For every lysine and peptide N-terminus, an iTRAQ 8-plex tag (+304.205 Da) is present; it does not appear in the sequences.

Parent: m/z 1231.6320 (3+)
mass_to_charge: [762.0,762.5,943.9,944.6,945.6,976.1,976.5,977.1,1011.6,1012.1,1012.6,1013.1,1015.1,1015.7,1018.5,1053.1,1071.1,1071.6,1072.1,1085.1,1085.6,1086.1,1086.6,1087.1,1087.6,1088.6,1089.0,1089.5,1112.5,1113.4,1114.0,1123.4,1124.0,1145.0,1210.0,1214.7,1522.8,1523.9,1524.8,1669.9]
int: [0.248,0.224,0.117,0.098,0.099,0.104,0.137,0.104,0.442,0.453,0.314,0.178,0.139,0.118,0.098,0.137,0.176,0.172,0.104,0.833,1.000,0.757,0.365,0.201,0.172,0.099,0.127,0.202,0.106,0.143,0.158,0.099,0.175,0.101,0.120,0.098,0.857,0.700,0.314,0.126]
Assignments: y11 at 1522.8, y11²⁺ at 762.0, y12 at 1669.9, b11²⁺ at 976.5, b12²⁺ at 1012.1, b13²⁺ at 1085.6, y11 M+1 at 1523.9
Candidates, best first:
  FSKEEIDQ[Deamidated]M[Oxidation]FAAFPPDVTGNLDYK as its M+1 isotope, 30%
  FSKEEIDQM[Oxidation]FAAFPPDVTGN[Deamidated]LDYK as its M+1 isotope, 25%
Neutral mass: 3691.874 Da (M+1 peak)

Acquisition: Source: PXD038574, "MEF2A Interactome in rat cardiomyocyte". The sample derives from Rattus norvegicus. Sample conditions: strain: Sprague Dawley; material: primary neonatal cardiomyocytes; treatment: anti-Flag immunoprecipitation; medium: DMEM/F12 with 10% fetal bovine serum; mixed conditions: 3 Flag-MEF2A transfected and 3 non-transfected control IPs. Enzymatic digestion was performed using trypsin. Instrument and fragmentation method: Orbitrap Fusion, CID. The fragment scans are low resolution (about ±0.5 m/z).